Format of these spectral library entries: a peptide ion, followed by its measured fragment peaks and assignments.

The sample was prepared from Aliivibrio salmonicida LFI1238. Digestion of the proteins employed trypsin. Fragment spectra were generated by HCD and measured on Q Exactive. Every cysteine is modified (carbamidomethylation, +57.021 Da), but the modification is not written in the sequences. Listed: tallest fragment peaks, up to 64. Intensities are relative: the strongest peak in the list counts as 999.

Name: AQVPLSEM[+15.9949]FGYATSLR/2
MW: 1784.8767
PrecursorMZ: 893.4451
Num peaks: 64
129.102 110
130.086 28
136.076 109 imm. Y
143.118 26
147.113 43
166.050 47
169.133 31 VP-CO internal
171.113 30
172.108 26 a2
173.128 47 LS-CO internal
175.119 124 y1
183.076 228 b2-NH3
183.113 24 LS-H2O internal
183.149 301 PL-CO internal
187.144 24
197.128 55 VP internal
199.180 26
200.103 999 b2
200.139 23 QV-CO internal
201.123 55 LS internal
211.144 156 PL internal
215.139 27
217.082 31 SE internal
227.175 24
228.134 26 QV internal
229.118 22
235.108 24 YA internal
237.123 40
244.165 27
254.150 24
280.165 27 PLS-H2O internal
286.139 23
288.203 33 y2
297.155 22
298.176 76 PLS internal
299.171 115 b3
343.210 22
364.117 23 SEM[+15.9949] internal
375.235 58 y3
399.224 22
409.208 29
427.219 52 PLSE internal
476.283 63 y4
547.320 98 y5
574.254 21 PLSEM[+15.9949] internal
710.383 54 y6
712.362 79 y13-CH4SO(2+)
735.357 40 y13-H2O(2+)
744.363 241 y13(2+)
767.404 183 y7
793.899 25 y14(2+)
794.398 28 y14(2+)+i
914.472 164 y8
997.509 96 y9-CH4SO
1061.508 71 y9
1126.553 64 y10-CH4SO
1190.550 57 y10
1213.585 181 y11-CH4SO
1238.654 24
1277.583 176 y11
1326.668 48 y12-CH4SO
1390.669 36 y12
1423.722 273 y13-CH4SO
1487.720 153 y13
Est. probability: 0.99

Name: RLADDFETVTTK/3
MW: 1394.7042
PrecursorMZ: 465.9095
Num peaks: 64
101.071 31
102.055 203 imm. E
103.055 28
110.072 141
112.087 23 imm. R-NH3
120.081 999 imm. F
129.102 222 y1-H2O
130.086 86 y1-NH3
131.118 24
136.076 99
143.118 42
144.081 21
147.113 154 y1
157.108 20
157.133 27 LA-CO internal
173.128 91 TV-CO internal
175.108 17 y3(2+)
175.119 55
183.113 18 TV-H2O internal
183.149 17
185.092 40 TT-H2O internal
185.128 24 LA internal
186.124 16
187.108 21
187.144 17
197.128 18
201.123 59 TV internal
203.103 26 TT internal
204.134 44
207.113 18
213.087 27
215.139 16
221.128 27
223.155 29
225.171 17
230.150 36 y2-H2O
235.107 29
242.149 17
248.160 127 y2
251.150 28
266.149 20
270.192 37 b2
277.118 18 FE internal
284.160 25
294.144 19
305.182 26
312.155 17
341.230 51 b3
349.208 188 y3
385.208 17
439.230 23 b4-NH3
448.276 50 y4
456.256 122 b4
499.298 48
531.318 18 y5-H2O
549.324 142 y5
554.256 27 b5-NH3
571.283 596 b5
601.367 32
642.343 21
660.356 62 y6-H2O
678.366 71 y6
718.351 98 b6
847.394 28 b7
Est. probability: 0.99

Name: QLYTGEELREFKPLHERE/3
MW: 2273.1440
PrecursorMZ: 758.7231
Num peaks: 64
159.092 61
169.133 90
175.119 44
183.149 46
196.144 561
197.128 454
214.155 692 a2
224.139 419 b2-H2O
225.123 79 b2-NH3
226.118 59
237.123 99 YT-CO internal
242.150 235 b2
244.166 45
261.155 46
265.118 75 YT internal
302.098 99
304.161 172 y2
387.204 79 b3-H2O
388.186 76 b3-NH3
390.703 174 y6(2+)
405.213 101 b3
433.203 64 y3
462.238 133
471.221 44
489.234 68 b4-NH3
570.263 159 y4
651.359 50
683.346 80 y5
710.037 60
727.399 218 y11(2+)
746.715 47
747.046 99
752.718 415 parent-H2O(3+)
753.051 783 parent-NH3(3+)
763.373 50 y6-NH3
780.399 692 y6
791.919 108 y12(2+)
803.439 46
827.396 59
856.442 71 y13(2+)
859.396 100
870.954 47
876.439 59 y14-NH3(2+)
884.952 430 y14(2+)
908.495 66 y7
913.466 50
926.967 89 y15-NH3(2+)
930.472 83
935.476 606 y15(2+)
939.409 56
943.982 45
952.485 74
989.505 80
1008.003 56 y16-H2O(2+)
1008.500 160 y16-NH3(2+)
1017.008 999 y16(2+)
1055.563 65 y8
1073.549 125 y17(2+)
1090.552 76 b9
1184.607 50 y9
1202.568 53 b10-NH3
1253.617 52
1349.640 54 b11-NH3
1477.735 66 b12-NH3
Est. probability: 0.99